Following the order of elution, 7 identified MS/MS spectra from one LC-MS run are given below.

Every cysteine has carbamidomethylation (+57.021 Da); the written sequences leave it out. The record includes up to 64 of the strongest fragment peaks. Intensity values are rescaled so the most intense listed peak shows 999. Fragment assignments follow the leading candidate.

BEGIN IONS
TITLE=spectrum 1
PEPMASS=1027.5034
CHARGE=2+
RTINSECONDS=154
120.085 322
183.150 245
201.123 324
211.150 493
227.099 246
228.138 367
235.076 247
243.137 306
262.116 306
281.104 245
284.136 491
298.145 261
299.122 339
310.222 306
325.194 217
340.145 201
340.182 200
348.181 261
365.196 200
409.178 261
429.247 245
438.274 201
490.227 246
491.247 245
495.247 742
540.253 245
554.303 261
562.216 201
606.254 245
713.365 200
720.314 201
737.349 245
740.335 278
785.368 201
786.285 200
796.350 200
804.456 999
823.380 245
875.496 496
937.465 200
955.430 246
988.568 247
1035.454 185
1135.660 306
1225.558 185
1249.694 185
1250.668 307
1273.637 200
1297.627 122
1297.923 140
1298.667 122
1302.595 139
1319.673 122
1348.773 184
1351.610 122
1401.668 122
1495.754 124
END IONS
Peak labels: y3 +NSK 348.181, y4 +F 495.247, y7 +PLV 804.456, y8 +A 875.496, y9 +L 988.568, y10 +F 1135.660, y11 +N 1249.694, y12 +V 1348.773, b2 +NL 228.138, b3-NH3 340.145, internal-FLAP 429.247
Proposed sequence: NLEDSM(ox)VNFLAPLVFNSK
Estimated confidence: almost certain, 99%
Calculated mass: 2053.0190 Da | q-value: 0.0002 | Taxon: Helicobacter pylori

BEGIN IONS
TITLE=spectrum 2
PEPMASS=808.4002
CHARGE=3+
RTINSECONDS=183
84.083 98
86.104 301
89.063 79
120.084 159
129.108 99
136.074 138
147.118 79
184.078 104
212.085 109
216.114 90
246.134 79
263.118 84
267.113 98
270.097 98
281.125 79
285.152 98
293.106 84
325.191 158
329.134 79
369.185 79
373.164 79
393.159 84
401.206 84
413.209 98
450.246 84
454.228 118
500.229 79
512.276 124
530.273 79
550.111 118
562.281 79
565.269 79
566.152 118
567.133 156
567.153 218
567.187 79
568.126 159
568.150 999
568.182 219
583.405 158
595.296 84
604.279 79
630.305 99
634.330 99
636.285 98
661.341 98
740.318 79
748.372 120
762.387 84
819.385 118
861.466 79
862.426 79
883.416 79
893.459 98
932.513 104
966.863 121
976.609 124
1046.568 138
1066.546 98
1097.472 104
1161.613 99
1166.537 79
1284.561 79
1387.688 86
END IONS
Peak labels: y5 562.281, y6 +V 661.341, y7 +S 748.372, y8 +L 861.466, y9 +A 932.513, y10 +N 1046.568, imm(Y) 136.074
Proposed sequence: NASSLSADGALNLYNALSVATNEK
Estimated confidence: highly likely, 90%
Calculated mass: 2422.1976 Da | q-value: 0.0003 | Taxon: Helicobacter pylori

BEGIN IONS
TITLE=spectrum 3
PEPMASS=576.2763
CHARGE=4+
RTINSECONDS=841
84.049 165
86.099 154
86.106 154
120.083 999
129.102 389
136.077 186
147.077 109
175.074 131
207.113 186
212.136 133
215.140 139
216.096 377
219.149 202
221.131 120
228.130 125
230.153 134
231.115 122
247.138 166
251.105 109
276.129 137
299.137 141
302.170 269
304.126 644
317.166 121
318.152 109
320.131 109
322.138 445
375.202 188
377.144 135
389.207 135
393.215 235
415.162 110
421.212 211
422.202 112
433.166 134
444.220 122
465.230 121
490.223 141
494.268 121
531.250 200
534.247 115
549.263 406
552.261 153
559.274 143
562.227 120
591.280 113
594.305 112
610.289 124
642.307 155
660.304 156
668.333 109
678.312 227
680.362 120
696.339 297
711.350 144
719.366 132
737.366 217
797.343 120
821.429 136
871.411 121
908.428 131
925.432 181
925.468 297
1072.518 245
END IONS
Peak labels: b2 +SS 175.074, b3 +F 322.138, b4 +V 421.212, b5 +Q 549.263, b6 +F 696.339, y1-H2O 129.102, y2-CH4SO 230.153, y8-H2O 925.432, b3-H2O 304.126, b5-H2O 531.250, b6-H2O 678.312, a2 147.077, a4 393.215, internal-FVQ 375.202, imm(L/I) 86.099, imm(F) 120.083, imm(Y) 136.077
Proposed sequence: SSFVQFLTNTFSTGSYQLM(ox)K
Estimated confidence: highly likely, 90%
Calculated mass: 2301.0987 Da | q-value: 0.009 | Taxon: Helicobacter pylori

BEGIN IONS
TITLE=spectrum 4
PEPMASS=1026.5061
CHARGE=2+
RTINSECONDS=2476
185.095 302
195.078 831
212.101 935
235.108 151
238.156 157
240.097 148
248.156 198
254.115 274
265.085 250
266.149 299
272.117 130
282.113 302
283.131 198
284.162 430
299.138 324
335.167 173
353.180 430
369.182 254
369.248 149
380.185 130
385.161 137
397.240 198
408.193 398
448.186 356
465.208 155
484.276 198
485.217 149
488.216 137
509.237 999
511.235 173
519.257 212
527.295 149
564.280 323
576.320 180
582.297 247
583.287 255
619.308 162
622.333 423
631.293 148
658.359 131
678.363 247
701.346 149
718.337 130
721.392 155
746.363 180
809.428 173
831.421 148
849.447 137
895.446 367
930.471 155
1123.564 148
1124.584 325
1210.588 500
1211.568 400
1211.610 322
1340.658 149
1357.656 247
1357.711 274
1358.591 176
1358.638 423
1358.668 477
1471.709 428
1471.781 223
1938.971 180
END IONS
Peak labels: y2 +TK 248.156, y3 +C 408.193, y4 +T 509.237, y5 +L 622.333, y6 +V 721.392, y8 +SS 895.446, y10 +DL 1123.564, y11 +S 1210.588, y12 +F 1357.656, b2 +NP 212.101, b3 +S 299.138, b6 +PSV 582.297, y12-NH3 1340.658, b2-NH3 195.078, b3-NH3 282.113, b5-H2O 465.208, b6-H2O 564.280, internal-PSV-H2O 266.149, internal-PSV 284.162
Proposed sequence: NPSPSVIFSDLSSVLTCTK
Estimated confidence: almost certain, 99%
Calculated mass: 2051.0245 Da | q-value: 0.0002

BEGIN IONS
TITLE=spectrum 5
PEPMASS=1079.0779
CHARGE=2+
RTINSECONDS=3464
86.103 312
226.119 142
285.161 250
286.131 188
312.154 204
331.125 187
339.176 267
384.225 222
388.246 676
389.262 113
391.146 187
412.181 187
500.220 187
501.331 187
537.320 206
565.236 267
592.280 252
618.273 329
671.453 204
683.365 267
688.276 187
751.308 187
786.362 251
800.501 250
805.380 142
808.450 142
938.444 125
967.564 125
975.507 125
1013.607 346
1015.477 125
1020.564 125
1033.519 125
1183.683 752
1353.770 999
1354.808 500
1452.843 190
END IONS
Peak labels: y5 501.331, y7 +GL 671.453, y8 +E 800.501, y10 +NV 1013.607, y12 +GL 1183.683, b4 391.146, b6 +NL 618.273, b7-NH3 688.276, b8-H2O 786.362, internal-SEN 331.125, internal-GLNV 384.225
Proposed sequence: SSSENLSVGLGLNVEGLLGALK
Estimated confidence: highly likely, 90%
Calculated mass: 2156.1689 Da | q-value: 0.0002 | Taxon: Helicobacter pylori

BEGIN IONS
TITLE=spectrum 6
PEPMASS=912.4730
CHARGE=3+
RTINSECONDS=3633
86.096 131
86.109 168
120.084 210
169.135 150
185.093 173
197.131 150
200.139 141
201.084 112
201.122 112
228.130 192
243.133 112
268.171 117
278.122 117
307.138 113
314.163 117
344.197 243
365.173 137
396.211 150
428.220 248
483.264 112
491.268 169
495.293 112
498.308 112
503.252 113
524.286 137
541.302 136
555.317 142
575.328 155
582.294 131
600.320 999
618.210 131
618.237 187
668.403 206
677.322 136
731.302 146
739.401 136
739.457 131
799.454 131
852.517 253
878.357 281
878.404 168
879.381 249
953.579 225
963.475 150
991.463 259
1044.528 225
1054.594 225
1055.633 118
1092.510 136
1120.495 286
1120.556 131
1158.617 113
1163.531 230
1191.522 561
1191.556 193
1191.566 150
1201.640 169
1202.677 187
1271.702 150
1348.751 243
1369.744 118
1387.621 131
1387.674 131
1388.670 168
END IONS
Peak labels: y4 498.308, y5 +G 555.317, y6 +L 668.403, y7 +A 739.457, y8 +I 852.517, y9 +T 953.579, y12 +FFT 1348.751, b5 618.237, b6 +L 731.302, b8 +FI 991.463, b9 +E 1120.495, b10 +A 1191.556, b12 +PV 1387.674, y15-H2O++ 799.454, a8 963.475, a9 1092.510, internal-PVF 344.197, imm(L/I) 86.096, b12 iso1 1388.670
Proposed sequence: REGCDLFIEAPVFFTTIALGHTIK
Estimated confidence: almost certain, 99%
Calculated mass: 2734.4153 Da | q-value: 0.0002 | Taxon: Helicobacter pylori

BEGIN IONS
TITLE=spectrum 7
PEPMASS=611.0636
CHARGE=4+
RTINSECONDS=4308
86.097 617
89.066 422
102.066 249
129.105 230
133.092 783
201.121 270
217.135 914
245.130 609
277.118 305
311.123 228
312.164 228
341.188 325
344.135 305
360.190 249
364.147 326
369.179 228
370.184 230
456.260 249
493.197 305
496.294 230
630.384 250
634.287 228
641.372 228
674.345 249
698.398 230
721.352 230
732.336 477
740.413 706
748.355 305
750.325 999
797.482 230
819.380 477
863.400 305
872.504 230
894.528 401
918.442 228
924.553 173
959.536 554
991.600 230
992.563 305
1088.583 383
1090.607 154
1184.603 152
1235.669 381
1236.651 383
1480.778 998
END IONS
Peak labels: y5 630.384, y7 +IE 872.504, y8 +S 959.536, y9 +E 1088.583, y10 +F 1235.669, b7 750.325, b8 +I 863.400, b4-H2O 369.179, internal-YAE 364.147, imm(L/I) 86.097
Proposed sequence: ESGIYAEIVPFFESIENIQKK
Estimated confidence: highly likely, 90%
Calculated mass: 2440.2526 Da | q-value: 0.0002

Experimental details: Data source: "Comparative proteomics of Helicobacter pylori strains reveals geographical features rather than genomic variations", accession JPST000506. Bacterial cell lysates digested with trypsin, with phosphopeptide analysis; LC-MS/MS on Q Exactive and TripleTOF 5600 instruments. The sample: organism: Helicobacter pylori. Peptides were generated by digestion with trypsin.